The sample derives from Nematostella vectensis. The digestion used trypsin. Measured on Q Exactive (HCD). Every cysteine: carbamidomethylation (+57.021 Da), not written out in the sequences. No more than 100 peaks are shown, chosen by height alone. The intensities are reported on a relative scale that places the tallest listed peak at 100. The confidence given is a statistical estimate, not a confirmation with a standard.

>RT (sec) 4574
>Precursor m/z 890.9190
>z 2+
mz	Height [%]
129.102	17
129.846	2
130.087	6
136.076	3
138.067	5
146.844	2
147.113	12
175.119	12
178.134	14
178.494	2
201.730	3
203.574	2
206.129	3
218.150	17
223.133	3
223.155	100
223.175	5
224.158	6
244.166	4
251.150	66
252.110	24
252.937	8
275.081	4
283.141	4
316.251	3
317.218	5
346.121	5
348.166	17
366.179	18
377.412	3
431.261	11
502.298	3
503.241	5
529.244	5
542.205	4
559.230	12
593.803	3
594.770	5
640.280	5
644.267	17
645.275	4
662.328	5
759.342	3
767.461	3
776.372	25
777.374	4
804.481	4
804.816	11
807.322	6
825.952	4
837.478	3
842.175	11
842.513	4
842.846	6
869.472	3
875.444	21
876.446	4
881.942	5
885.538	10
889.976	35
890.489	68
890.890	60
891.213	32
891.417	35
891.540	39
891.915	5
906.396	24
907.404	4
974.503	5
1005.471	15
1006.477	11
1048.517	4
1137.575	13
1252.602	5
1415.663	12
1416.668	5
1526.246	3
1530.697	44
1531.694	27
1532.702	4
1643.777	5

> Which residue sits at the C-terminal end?
Lysine (K).

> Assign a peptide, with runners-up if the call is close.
{"HIDYDYVVNCANVAK": 0.99}

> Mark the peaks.
129.102	y1-H2O
130.087	y1-NH3
136.076	imm(Y)
147.113	y1
218.150	y2
223.155	a2
224.158	a2 13C
251.150	b2
275.081	int(NC)
317.218	y3
346.121	int(NCA)
348.166	b3-H2O
366.179	b3
431.261	y4
502.298	y5
503.241	b8 2+
529.244	b4
640.280	b10 2+
644.267	b5
645.275	b5 13C
662.328	y6
759.342	y7-NH3
776.372	y7
777.374	y7 13C
807.322	b6
875.444	y8
876.446	y8 13C
906.396	b7
907.404	b7 13C
974.503	y9
1005.471	b8
1006.477	b8 13C
1137.575	y10
1252.602	y11
1415.663	y12
1416.668	y12 13C
1530.697	y13
1531.694	y13 13C
1532.702	y13 13C2
1643.777	y14

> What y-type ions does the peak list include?
y1, y2, y3, y4, y5, y6, y7, y8, y9, y10, y11, y12, y13 and y14.

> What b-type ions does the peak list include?
b2, b3, b4, b5, b6, b7, b8 and b10.

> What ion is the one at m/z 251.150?
Ion b2 is the peak at m/z 251.150: the first 2 residues (HI), charge 1+.

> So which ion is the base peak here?
At m/z 223.155: a2, corresponding to the first 2 residues (HI), charge 1+, minus CO.